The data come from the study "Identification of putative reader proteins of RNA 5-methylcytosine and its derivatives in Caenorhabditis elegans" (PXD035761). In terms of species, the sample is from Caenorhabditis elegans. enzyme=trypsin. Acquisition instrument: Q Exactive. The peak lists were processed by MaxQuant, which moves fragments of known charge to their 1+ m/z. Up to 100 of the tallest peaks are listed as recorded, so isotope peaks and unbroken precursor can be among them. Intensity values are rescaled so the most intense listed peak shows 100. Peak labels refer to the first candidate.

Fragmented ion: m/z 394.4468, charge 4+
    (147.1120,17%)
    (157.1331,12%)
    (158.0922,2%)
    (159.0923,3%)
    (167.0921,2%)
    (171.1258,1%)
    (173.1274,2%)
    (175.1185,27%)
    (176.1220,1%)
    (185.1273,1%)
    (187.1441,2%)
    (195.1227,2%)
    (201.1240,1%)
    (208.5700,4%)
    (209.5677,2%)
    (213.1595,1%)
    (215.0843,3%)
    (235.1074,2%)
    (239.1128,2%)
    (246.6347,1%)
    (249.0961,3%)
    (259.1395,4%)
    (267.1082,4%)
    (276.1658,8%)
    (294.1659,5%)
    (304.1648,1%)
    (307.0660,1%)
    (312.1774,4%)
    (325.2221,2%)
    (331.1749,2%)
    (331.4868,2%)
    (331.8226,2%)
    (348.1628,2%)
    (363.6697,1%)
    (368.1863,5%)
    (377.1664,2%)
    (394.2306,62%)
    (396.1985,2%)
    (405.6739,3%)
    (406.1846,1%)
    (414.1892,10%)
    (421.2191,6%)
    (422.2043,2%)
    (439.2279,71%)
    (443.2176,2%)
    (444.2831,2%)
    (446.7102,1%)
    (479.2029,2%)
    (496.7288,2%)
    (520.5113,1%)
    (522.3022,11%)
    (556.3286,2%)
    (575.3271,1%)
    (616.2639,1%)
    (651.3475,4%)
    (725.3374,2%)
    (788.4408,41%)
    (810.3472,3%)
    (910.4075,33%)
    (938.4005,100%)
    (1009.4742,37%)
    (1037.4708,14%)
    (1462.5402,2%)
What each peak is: 175.1185 (y1) | 276.1658 (y2) | 439.2279 (y3) | 479.2029 (b4) | 616.2639 (b5) | 377.1664 (b6²⁺) | 810.3472 (b7) | 405.6739 (b7²⁺) | 938.4005 (b8) | 1037.4708 (b9) | 158.0922 (y1-NH3) | 259.1395 (y2-NH3) | 421.2191 (y3-H2O) | 422.2043 (y3-NH3) | 215.0843 (a2) | 910.4075 (a8) | 1009.4742 (a9) | 176.1220 (y1 M+1)
Candidate sequences:
* C(+39.99)VVHHHGQVVYTR (confidence 0.70)
* none of these (confidence 0.30)